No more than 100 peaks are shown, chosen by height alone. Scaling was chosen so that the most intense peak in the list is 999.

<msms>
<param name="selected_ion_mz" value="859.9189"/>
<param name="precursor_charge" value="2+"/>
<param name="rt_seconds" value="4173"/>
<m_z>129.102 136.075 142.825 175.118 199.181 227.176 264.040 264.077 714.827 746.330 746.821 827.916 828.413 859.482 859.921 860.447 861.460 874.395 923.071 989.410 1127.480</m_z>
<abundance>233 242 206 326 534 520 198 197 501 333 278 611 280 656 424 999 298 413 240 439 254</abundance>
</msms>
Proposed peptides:
  IILDM[+15.9949]KDQYYNMR [high]
Modifications: oxidation on M5 | Calculated mass: 1717.8168 Da | Share of listed intensity explained: 54% | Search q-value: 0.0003 | Protein match: Peptidase T (pepT, A0ABM5M2F4) | Species: Bacillus atrophaeus | Residues the ladder does not order: L3-K6, Y9-M12
Ions assigned: Y immonium = 136.075, y1 = 175.118, a2 = 199.181, b2 = 227.176, y5 = 746.330, y11++ = 746.821, precursor-CH4SO++ = 827.916, precursor-CH4SO++ M+1 = 828.413, precursor++ = 859.921, y6 = 874.395, y7 = 989.410

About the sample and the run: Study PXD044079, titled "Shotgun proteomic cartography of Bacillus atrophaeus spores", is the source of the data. Source organism: Bacillus atrophaeus ATCC 9372. For digestion, trypsin was used. MS instrument: Q Exactive HF.